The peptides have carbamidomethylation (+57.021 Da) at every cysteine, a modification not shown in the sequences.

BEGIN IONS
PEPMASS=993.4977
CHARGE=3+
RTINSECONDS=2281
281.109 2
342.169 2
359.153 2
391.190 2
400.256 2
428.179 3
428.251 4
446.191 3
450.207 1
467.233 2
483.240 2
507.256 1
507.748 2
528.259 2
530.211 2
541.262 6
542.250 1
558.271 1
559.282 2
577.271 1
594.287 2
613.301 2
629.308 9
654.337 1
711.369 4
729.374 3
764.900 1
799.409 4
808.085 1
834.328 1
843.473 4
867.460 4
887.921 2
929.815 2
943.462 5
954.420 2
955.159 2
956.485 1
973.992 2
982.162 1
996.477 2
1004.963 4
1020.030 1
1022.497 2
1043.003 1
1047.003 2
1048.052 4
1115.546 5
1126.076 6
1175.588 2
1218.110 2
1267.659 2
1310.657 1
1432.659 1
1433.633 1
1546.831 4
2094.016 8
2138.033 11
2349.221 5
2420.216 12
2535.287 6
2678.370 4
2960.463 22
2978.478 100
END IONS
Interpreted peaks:
391.19	y3 +SER
528.26	y4 +H
629.31	y5 +T
799.41	y7 +GI
943.46	y9 +GS
507.75	y10++ +A
1115.55	y11 +T
558.27	y11++
1432.66	y13 +WM
887.92	y16++ +EVN
1004.96	y18++ +PH
2349.22	y21 +VIK
2420.22	y22 +A
1310.66	y24++ +SL
955.16	y27+++ +SVG
359.15	b4
446.19	b5 +S
559.28	b6 +L
729.37	b8 +AV
1546.83	b15
1175.59	b23++
996.48	y10-H2O
428.18	b5-H2O
541.26	b6-H2O
711.37	b8-H2O
764.90	b15-H2O++
973.99	b18-H2O++
2978.48	parent
577.27	int(PHEVN)
What it could be:
1. DSVGSLAVIKPHEVNWMTAGSGITHSER 99%
Modified residues: none
Elemental formula: C128H204N38O42S
Calculated mass: 2977.4716 Da
Error: -0.1 ppm
Explained intensity: 63%
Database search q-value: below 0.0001
From protein: Pirin-like protein CC_3178 (CC_3178, P58114)
Location: 77-104
Order taken from the database: S2-G4, I9-K10, P11-H12, E13-N15, W16-M17, G20-S21, G22-I23, S26-R28

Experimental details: Sample: Caulobacter vibrioides NA1000. Recorded for this sample: strain: NA1000; material: whole cells. Proteins were cut into peptides with trypsin. The mass spectrometer was timsTOF Pro.